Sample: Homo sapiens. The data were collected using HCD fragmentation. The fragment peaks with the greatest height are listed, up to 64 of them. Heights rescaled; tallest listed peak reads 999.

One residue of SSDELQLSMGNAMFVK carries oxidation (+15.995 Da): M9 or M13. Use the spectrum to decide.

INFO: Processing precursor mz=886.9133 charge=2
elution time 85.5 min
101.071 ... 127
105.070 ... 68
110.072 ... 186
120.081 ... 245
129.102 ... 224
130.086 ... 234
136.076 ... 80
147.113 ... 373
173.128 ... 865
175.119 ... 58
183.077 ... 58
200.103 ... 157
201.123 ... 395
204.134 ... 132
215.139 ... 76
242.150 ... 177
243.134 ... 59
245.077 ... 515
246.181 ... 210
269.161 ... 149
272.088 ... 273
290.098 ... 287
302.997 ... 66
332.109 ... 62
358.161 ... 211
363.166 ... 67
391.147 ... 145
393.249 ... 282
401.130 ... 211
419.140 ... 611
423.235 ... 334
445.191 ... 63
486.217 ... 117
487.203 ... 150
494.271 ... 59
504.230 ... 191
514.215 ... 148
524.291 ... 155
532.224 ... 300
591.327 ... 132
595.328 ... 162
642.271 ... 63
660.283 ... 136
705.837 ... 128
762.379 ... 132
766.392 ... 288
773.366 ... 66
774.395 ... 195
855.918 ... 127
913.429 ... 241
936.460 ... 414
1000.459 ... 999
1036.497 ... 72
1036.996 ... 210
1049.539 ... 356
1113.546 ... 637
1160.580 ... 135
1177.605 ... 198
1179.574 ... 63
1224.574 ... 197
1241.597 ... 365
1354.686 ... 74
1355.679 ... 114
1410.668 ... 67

y4 at 524.291, y5 at 595.328 and y7 at 766.392 will fit M9 but will not fit M13. The location is M9: SSDELQLSM[Oxidation]GNAMFVK.

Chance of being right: 0.99
Identified fragments:
101.071 imm. Q
120.081 imm. F
129.102 y1-18
130.086 y1-17
147.113 y1
173.128 LS-28 internal
201.123 LS internal
215.139 EL-28 internal
242.150 LQ internal
243.134 EL internal
245.077 DE internal
246.181 y2
272.088 b3-18
290.098 b3
332.109 SDE internal
358.161 DEL internal
391.147 a4
393.249 y3
401.130 b4-18
419.140 b4
445.191 SDEL internal
486.217 DELQ internal
504.230 a5
514.215 b5-18
524.291 y4
532.224 b5
595.328 y5
642.271 b6-18
660.283 b6
766.392 y7
773.366 b7
913.429 y8
936.460 y9-64
1000.459 y9
1049.539 y10-64
1113.546 y10
1177.605 y11-64
1224.574 y11-17
1241.597 y11
1354.686 y12
1355.679 y12+i